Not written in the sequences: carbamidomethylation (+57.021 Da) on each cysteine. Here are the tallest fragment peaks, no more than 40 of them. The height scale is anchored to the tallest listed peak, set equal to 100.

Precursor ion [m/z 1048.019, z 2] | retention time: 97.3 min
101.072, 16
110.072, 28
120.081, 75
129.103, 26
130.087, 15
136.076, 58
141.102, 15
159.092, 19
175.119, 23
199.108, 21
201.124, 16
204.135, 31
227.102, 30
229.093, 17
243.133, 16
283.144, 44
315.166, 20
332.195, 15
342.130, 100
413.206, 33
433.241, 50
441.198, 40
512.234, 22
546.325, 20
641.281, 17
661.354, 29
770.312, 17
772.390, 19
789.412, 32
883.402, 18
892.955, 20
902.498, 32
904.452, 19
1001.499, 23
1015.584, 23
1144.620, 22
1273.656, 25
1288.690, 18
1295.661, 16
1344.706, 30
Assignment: unknown

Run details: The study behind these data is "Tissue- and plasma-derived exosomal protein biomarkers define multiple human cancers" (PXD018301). The study's record names Homo sapiens and Mus musculus. Recorded for this sample: strain: 4T1 (breast cancer cell line); material: exosomes from cell culture supernatant; extract: sequential ultracentrifugation, tryptic digest. Digest: trypsin. Dissociation method: HCD.